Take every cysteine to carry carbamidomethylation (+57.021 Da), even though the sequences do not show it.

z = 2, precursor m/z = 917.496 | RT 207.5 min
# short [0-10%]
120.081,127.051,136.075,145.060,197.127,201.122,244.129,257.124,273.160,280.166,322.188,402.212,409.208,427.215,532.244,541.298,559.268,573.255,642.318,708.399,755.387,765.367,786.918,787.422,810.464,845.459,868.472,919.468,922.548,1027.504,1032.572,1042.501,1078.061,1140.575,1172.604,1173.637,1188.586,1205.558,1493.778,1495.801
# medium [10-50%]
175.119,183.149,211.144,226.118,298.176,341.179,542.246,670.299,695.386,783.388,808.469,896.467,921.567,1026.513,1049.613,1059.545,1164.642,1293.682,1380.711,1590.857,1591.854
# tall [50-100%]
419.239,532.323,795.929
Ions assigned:
  120.081 imm. F
  136.075 imm. Y
  145.060 b1
  175.119 y1
  183.149 int(PL-CO)
  197.127 int(VP)
  201.122 int(LS)
  211.144 int(PL)
  226.118 b2-H2O
  244.129 b2
  280.166 int(PLS-H2O)
  298.176 int(PLS)
  322.188 y2
  341.179 b3
  402.212 y3-NH3
  419.239 y3
  427.215 int(PLSE)
  532.323 y4
  541.298 b5
  542.246 int(PLSED)
  670.299 int(PLSEDQ)
  695.386 y5
  786.918 y13-H2O^2
  787.422 y13-NH3^2
  795.929 y13^2
  808.469 y6
  845.459 y14^2
  1026.513 b9
  1049.613 y8
  1164.642 y9
  1293.682 y10
  1380.711 y11
  1590.857 y13
  1591.854 y13 isotope
Peptide call: [+43.0058]-TVPLSEDQLLYLPFR
Confidence in the match: confident
Modifications: carbamylation on the N-terminus; Chemical formula: C85H132N20O25; Calculated monoisotopic mass: 1832.9673 Da; From protein: Prostatic acid phosphatase (ACP3, P15309)

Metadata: Sampled organism(s): Homo sapiens. The method of fragmentation was HCD.